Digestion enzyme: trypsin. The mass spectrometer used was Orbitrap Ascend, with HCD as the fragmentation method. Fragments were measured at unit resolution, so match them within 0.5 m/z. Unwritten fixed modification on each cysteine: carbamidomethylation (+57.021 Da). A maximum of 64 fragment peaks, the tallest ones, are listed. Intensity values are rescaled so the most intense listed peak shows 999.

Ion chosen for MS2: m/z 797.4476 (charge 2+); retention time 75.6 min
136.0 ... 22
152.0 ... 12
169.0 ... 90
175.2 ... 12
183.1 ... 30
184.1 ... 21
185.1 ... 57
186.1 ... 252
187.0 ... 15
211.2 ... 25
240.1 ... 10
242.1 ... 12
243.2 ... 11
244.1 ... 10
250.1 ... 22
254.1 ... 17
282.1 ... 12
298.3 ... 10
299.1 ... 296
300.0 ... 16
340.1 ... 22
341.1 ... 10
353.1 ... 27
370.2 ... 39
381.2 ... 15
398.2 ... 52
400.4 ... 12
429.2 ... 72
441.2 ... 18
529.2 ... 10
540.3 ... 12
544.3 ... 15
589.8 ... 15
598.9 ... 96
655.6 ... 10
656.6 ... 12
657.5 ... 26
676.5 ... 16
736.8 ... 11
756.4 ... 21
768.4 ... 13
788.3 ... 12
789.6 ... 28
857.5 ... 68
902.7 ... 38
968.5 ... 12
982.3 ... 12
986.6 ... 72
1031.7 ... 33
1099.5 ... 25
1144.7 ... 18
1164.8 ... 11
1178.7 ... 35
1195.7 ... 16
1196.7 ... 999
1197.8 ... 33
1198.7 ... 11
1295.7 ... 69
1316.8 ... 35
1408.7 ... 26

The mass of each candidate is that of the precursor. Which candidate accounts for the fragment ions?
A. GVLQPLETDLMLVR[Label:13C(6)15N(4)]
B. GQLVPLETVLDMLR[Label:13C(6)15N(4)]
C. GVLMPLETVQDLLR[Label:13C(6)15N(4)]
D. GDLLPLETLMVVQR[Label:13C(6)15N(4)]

B, i.e. GQLVPLETVLDMLR[Label:13C(6)15N(4)]. Matches among the b and y ions: 10 for A, 16 for B, 2 for C and 3 for D.

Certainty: secure, 99%
Ions assigned:
b2-NH3: 169.0
y1: 185.1
b2: 186.1
b3: 299.1
a4: 370.2
b4: 398.2
y3: 429.2
y10++: 598.9
y5: 657.5
y6: 756.4
y7: 857.5
y8: 986.6
y9: 1099.5
y10-H2O: 1178.7
y10: 1196.7
y10 M+1: 1197.8
y11: 1295.7
y12: 1408.7